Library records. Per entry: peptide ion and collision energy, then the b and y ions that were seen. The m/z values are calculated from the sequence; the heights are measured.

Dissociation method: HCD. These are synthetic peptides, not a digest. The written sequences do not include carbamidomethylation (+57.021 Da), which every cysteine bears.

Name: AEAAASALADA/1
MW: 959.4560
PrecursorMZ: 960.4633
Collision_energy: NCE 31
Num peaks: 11
201.087 36 b2
205.082 13 y2
272.124 100 b3
276.119 16 y3
343.161 87 b4
389.203 11 y4
501.230 80 b6
547.272 9 y6
572.267 98 b7
685.352 60 b8
756.389 16 b9

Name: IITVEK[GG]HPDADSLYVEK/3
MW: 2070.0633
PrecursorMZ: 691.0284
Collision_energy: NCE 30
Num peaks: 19
147.113 12 y1
227.175 28 b2
276.155 15 y2
328.223 5 b3
375.224 11 y3
538.287 9 y4
568.777 6 y10^2
637.307 8 y11^2
738.403 8 y6
758.376 13 y12^2
822.897 21 y13^2
853.430 2 y7
872.431 18 y14^2
922.955 100 y15^2
924.467 11 y8
979.497 14 y16^2
1039.494 5 y9
1136.547 36 y10
1273.606 9 y11

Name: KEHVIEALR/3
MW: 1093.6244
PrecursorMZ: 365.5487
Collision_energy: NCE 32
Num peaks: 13
175.119 79 y1
198.106 2 b3^2
258.145 4 b2
288.203 14 y2
304.182 2 b5^2
350.721 2 y6^2
359.240 42 y3
395.204 30 b3
419.251 7 y7^2
488.283 100 y4
494.272 21 b4
601.367 34 y5
700.435 10 y6

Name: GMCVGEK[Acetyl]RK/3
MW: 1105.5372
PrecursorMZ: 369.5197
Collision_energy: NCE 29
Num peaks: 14
147.113 12 y1
189.069 8 b2
237.163 7 y3^2
301.685 2 y4^2
303.214 3 y2
330.195 41 y5^2
349.100 1 b3
379.730 32 y6^2
459.745 55 y7^2
473.319 18 y3
525.265 3 y8^2
602.362 7 y4
659.383 100 y5
758.452 10 y6

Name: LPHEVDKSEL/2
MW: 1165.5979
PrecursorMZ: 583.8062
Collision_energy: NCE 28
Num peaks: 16
132.102 3 y1
211.144 4 b2
348.203 5 b3
453.738 1 b8^2
476.271 3 y4
477.246 2 b4
478.738 100 y8^2
518.259 12 b9^2
527.264 43 y9^2
591.298 4 y5
690.367 8 y6
819.409 13 y7
906.468 2 b8
956.468 12 y8
1035.510 1 b9
1053.521 2 y9

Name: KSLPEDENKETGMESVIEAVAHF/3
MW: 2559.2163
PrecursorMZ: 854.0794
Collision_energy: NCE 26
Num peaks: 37
166.086 43 y1
216.134 13 b2
237.129 7 y4^2
303.145 89 y2
329.218 58 b3
374.182 47 y3
473.251 14 y4
544.288 24 y5
555.314 17 b5
585.786 23 b10^2
636.309 12 b11^2
664.820 10 b12^2
670.341 30 b6
673.330 50 y6
730.340 19 b13^2
786.414 76 y7
794.862 32 b14^2
799.383 73 b7
838.378 34 b15^2
885.483 25 y8
887.912 38 b16^2
913.426 12 b8
944.454 19 b17^2
945.949 13 y17^2
972.515 60 y9
1008.975 23 b18^2
1041.521 14 b9
1044.494 27 b19^2
1094.028 17 b20^2
1101.557 34 y10
1116.510 100 y20^2
1129.547 37 b21^2
1170.564 13 b10
1173.052 14 y21^2
1216.568 20 y22^2
1289.620 15 y12
1390.667 19 y13

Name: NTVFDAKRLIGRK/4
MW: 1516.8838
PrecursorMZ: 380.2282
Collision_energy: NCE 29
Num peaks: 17
147.113 5 y1
216.098 4 b2
314.550 100 y8^3
352.893 10 y9^3
360.235 7 y3
371.756 8 y6^2
401.916 69 y10^3
434.938 13 y11^3
435.803 17 y7^2
457.933 7 b12^3
468.621 2 y12^3
471.322 30 y8^2
473.319 2 y4
528.835 48 y9^2
586.404 1 y5
602.370 64 y10^2
651.904 3 y11^2

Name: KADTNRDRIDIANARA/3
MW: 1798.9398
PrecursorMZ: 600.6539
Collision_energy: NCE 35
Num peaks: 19
200.139 4 b2
246.156 5 y2
315.166 8 b3
317.193 5 y3
431.236 6 y4
479.247 21 b8^2
500.288 42 y9^2
502.273 16 y5
557.802 10 y10^2
593.302 100 b10^2
615.357 61 y6
730.384 12 y7
742.384 16 b13^2
743.398 6 y13^2
777.903 10 b14^2
800.911 5 y14^2
801.385 20 b7
836.430 11 y15^2
843.468 8 y8

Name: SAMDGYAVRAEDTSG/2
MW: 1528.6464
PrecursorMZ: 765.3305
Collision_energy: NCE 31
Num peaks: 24
159.076 44 b2
163.071 35 y2
264.119 11 y3
290.117 14 b3
405.144 22 b4
462.165 8 b5
579.226 6 y6
625.229 8 b6
684.298 7 b13^2
686.296 4 y13^2
696.266 7 b7
735.327 53 y7
795.334 4 b8
834.395 45 y8
905.432 100 y9
951.435 15 b9
1022.472 9 b10
1068.496 28 y10
1125.517 74 y11
1151.515 20 b11
1240.544 82 y12
1266.542 26 b12
1367.590 9 b13
1371.584 20 y13